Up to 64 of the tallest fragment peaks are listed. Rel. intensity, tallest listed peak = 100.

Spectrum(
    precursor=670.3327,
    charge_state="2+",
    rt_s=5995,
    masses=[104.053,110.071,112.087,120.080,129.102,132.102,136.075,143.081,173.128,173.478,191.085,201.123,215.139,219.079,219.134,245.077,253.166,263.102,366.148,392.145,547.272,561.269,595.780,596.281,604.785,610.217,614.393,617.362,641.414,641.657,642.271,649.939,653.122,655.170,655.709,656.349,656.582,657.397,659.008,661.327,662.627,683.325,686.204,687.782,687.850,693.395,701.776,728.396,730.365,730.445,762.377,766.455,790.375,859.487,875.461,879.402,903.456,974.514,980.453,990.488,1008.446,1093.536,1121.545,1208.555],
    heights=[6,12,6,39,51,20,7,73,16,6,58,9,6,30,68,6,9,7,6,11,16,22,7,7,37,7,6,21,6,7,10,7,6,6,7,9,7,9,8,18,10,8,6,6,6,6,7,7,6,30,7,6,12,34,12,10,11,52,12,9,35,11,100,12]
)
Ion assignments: {"y1 +L": 132.10, "y2 +S": 219.13, "y5 +REI": 617.36, "y6 +I": 730.45, "y7 +E": 859.49, "y8 +D": 974.51, "b2 +SM": 219.08, "b3 +F": 366.15, "b5 +DE": 610.22, "b7 +IR": 879.40, "b8 +E": 1008.45, "b9²⁺ +I": 561.27, "b10 +S": 1208.56, "b10²⁺": 604.79, "y2-H2O": 201.12, "b10-H2O²⁺": 595.78, "a2": 191.09, "a8": 980.45, "parent-H2O²⁺": 661.33, "internal-DE": 245.08, "internal-FD": 263.10, "internal-FDE": 392.15, "immonium M": 104.05, "immonium R-NH3": 112.09, "immonium F": 120.08, "b10-H2O²⁺+i": 596.28}
Possible peptides:
1) SMFDEIREISL (confidence 99%)
Molecular formula: C58H94N14O20S | Mass error: +1.4 ppm | Protein match: 5-hydroxytryptamine receptor 3B (HTR3B, O95264) | Position in protein: 98-108 | Species: Homo sapiens | Neutral mass: 1338.651 Da | Order not shown by the fragments: S1-M2

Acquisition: Taxon: Homo sapiens. Experimental condition: run type: fraction series; strain: SK-N-MC expressing HLA-A*02:01; material: cells; health: Ewing sarcoma; treatment: interferon gamma; dose: 100 IU/mL; time: 24 h; extract: HLA class I peptides (bb7.2 immunoprecipitation); fraction: 6. Data were acquired on peptides that had not been treated with a protease. Mass spectrometer Orbitrap Fusion, fragmentation HCD.